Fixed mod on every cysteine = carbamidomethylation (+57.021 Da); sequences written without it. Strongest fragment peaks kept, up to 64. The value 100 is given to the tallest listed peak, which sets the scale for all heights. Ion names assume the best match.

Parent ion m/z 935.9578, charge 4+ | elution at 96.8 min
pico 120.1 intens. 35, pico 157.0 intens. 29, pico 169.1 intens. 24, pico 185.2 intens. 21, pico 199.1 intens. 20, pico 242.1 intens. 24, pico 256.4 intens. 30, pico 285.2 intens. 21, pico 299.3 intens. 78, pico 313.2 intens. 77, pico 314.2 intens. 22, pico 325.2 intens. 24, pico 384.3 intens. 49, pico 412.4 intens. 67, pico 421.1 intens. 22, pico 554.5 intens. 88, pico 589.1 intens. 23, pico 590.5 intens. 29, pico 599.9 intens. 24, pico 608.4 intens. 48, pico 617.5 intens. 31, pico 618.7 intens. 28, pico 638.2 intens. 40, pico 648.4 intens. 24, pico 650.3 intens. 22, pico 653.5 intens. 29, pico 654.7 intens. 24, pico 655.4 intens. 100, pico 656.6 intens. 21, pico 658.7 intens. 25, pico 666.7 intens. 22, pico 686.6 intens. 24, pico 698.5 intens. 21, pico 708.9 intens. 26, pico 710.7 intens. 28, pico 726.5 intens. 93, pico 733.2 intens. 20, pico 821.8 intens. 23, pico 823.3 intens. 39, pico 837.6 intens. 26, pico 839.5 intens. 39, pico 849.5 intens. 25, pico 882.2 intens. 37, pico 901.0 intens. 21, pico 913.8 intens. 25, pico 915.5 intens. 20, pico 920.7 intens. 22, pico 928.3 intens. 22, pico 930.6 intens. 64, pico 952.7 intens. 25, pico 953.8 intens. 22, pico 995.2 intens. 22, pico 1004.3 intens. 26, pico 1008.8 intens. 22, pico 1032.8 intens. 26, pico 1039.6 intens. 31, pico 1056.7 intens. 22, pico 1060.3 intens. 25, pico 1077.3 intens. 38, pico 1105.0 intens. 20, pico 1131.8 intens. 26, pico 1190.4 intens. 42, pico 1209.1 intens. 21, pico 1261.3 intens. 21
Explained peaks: none made
Peptide: unassigned
Observed mass: 3739.802 Da

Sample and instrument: The sample was obtained from Methylorubrum extorquens PA1. Sample details: strain: PA1; material: bacterial cells. The proteins were cleaved with trypsin. Setup: Orbitrap Fusion, HCD. Fragment m/z values are accurate only to about 0.5.